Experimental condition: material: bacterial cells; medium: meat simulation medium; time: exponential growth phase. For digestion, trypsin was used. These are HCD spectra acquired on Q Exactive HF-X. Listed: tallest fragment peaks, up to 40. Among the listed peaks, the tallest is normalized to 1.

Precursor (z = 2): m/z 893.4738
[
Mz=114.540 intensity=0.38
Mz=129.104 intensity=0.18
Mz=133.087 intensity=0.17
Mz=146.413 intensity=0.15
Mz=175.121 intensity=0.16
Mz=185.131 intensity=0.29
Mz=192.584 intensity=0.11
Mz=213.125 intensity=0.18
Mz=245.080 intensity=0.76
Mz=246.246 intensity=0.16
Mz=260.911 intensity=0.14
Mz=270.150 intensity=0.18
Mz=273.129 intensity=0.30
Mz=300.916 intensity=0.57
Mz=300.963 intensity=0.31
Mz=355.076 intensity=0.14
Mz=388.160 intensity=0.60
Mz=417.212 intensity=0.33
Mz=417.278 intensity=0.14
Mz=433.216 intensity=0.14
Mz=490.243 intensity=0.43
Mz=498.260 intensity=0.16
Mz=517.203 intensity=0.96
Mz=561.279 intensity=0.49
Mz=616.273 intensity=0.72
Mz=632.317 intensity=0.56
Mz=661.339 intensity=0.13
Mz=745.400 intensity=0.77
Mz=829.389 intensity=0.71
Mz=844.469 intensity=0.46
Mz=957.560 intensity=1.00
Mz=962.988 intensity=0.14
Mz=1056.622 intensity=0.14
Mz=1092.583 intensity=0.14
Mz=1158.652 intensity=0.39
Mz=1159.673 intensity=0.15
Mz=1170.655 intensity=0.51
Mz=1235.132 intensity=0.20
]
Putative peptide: [Formyl]-MIDEVNVLVLAAGNGSR, 0.90
Mods: formylation on the N-terminus
Formula: C75H128N22O26S
Measured neutral mass: 1784.933 Da
Order not fixed by the main ion series: M1-I2, N14-S16
Fragment assignments: 175.121 y1, 185.131 internal LA, 245.080 internal DE, 273.129 b2, 388.160 b3, 433.216 y4, 490.243 y5, 517.203 b4, 561.279 y6, 616.273 b5, 632.317 y7, 745.400 y8, 829.389 b7, 844.469 y9, 957.560 y10, 1056.622 y11, 1170.655 y12